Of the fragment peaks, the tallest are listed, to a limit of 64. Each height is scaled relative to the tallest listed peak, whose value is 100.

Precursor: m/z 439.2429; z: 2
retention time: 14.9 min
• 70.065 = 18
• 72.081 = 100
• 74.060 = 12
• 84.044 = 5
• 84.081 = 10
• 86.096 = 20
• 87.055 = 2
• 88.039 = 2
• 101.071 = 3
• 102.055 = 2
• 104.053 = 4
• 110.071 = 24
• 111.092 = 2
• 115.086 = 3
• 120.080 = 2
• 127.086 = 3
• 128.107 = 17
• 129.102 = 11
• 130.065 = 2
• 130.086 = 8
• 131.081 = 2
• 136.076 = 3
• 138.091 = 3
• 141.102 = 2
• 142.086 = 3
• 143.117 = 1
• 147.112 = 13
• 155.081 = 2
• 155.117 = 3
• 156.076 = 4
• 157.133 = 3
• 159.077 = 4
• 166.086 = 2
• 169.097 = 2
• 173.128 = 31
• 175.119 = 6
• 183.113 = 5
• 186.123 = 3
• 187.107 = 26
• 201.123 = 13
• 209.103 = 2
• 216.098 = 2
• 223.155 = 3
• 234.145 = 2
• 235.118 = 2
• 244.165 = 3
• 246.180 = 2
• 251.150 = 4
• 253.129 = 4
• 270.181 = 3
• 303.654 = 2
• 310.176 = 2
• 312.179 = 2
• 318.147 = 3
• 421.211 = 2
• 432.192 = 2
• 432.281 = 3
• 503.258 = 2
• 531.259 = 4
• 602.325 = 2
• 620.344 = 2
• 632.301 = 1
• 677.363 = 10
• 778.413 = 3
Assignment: VTGGMK[+58.0055]VK (prob. 0.75)
Measured neutral mass: 876.471 Da
Identified fragments: y1 (147.112), y2 (246.180), y3 (432.281), y5 (620.344), y6 (677.363), y7 (778.413), b2 (201.123), b6 (632.301), y1-H2O (129.102), y1-NH3 (130.086), b2-H2O (183.113), a2 (173.128), int. TG-CO (131.081), int. TG (159.077), int. TGG (216.098), int. MK[+58.0055] (318.147), int. GGMK[+58.0055] (432.192), immonium V (72.081), immonium T (74.060), immonium K-NH3 (84.081), immonium M (104.053)

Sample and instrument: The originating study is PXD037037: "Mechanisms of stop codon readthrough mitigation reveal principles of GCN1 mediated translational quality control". Species in the dataset: Caenorhabditis elegans and Homo sapiens. Proteins were subjected to digestion with trypsin. Fragment spectra were generated by HCD and measured on Q Exactive HF.